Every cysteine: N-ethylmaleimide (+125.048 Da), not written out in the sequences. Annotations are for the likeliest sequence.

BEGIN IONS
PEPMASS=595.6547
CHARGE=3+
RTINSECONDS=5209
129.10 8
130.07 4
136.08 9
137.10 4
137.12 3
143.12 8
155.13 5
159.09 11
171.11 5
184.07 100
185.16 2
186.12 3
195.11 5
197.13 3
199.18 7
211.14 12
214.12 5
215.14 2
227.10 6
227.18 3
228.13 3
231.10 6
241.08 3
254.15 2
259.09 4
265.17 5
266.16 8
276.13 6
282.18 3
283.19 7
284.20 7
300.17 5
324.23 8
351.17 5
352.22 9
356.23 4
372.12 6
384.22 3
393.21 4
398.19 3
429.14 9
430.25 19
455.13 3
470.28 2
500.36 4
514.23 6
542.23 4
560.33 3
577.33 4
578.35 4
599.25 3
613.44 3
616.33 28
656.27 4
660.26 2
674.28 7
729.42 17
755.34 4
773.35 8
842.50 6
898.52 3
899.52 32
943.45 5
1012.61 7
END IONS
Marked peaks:
* 899.52 = y7
* 616.33 = y4
* 430.25 = y3
* 729.42 = y5
* 159.09 = immonium W
* 429.14 = b4-H2O
* 266.16 = y2-NH3
* 143.12 = int(GI-CO)
* 773.35 = b8
* 199.18 = int(LL-CO)
* 1012.61 = y8
* 283.19 = y2
* 284.20 = int(LGL)
* 674.28 = b7
* 372.12 = b3-H2O
* 842.50 = y6
* 231.10 = a2
* 276.13 = int(FQ)
* 155.13 = y1
* 265.17 = y2-H2O
* 171.11 = int(GI)
* 300.17 = int(LW)
* 943.45 = b10
* 214.12 = int(GGV)
* 259.09 = b2
* 656.27 = b7-H2O
* 542.23 = b5-H2O
* 755.34 = b8-H2O
* 137.12 = y1-H2O
* 599.25 = b6-H2O
* 227.18 = int(LL)
* 228.13 = int(GIG)
* 241.08 = b2-H2O
* 470.28 = int(GLLW)
ID: EEMGIGGVLGLLWFQK[+8.0142]
Match confidence: 99%
Modified residues: a heavy SILAC label on K16; Precursor error: +0.0 ppm; Share of listed intensity explained: 53%; Bonds covered: 10 of 15; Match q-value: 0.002; Measured neutral mass: 1783.942 Da

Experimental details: Proteins were subjected to digestion with trypsin. These are HCD spectra acquired on Q Exactive HF.